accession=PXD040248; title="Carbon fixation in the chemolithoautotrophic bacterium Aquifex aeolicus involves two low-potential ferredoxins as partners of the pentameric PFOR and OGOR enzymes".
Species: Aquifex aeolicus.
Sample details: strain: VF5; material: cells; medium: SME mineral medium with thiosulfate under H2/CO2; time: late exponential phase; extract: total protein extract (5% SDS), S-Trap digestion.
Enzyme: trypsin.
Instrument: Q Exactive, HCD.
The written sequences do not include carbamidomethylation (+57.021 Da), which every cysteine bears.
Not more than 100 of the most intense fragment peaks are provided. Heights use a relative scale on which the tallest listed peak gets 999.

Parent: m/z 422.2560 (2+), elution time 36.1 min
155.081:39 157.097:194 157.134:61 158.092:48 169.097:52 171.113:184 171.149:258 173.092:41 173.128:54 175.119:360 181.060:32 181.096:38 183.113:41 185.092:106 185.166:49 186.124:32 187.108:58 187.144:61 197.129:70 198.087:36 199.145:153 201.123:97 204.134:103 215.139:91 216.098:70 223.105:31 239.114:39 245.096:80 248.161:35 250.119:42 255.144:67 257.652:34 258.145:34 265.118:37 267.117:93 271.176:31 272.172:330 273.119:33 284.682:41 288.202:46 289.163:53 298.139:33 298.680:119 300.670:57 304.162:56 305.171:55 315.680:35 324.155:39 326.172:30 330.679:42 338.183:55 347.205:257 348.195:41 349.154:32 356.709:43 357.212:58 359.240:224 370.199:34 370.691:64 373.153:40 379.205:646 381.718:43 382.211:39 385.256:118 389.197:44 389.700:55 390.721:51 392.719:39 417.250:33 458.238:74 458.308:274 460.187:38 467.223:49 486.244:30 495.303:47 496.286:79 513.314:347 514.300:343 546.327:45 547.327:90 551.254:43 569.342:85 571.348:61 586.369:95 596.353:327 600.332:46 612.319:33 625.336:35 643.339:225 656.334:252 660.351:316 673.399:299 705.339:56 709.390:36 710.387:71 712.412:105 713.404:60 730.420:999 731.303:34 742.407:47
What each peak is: y1-NH3 (158.092) | b2 (171.113) | y1 (175.119) | b3 (258.145) | y2-NH3 (271.176) | internal GSQ (273.119) | y2 (288.202) | y7-H2O^2+ (356.709) | y3 (359.240) | y4 (458.308) | y5-NH3 (569.342) | y5 (586.369) | y6 (673.399) | y7-H2O (712.412) | y7 (730.420)
Interpretation: IGSQVAIR
Reliability: very strong, 99%
Also possible: none close
Theoretical neutral mass: 842.4974 Da
Precursor error: +0.1 ppm
Protein's organism: Aquifex aeolicus
Residues whose order the peaks leave open: none